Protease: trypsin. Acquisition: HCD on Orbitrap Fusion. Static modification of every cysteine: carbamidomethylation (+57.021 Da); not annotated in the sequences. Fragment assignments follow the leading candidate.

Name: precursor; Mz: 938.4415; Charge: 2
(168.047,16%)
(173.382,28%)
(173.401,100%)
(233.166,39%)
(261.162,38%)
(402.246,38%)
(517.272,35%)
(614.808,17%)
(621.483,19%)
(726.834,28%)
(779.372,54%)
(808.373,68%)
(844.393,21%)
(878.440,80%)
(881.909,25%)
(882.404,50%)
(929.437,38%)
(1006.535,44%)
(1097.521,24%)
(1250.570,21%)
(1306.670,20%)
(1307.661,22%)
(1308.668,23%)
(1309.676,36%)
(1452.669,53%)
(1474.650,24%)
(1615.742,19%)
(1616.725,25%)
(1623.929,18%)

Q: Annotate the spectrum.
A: 233.166 [a2], 261.162 [b2], 402.246 [y4], 517.272 [y5], 726.834 [y13²⁺], 779.372 [y7], 808.373 [y14²⁺], 878.440 [y8], 881.909 [y15²⁺], 882.404 [y15²⁺ isotope], 929.437 [p-H2O²⁺], 1006.535 [y9], 1097.521 [b9], 1452.669 [y13], 1474.650 [b12], 1615.742 [y14]

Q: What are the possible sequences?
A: LFYSDEDKVFDDGGLR (prob. 0.99)

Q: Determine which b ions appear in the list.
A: b2, b9 and b12.

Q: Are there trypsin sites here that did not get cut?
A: 1 left uncut: after K8.

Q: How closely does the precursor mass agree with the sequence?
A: Error in ppm: -0.1 (calculated m/z 938.4416).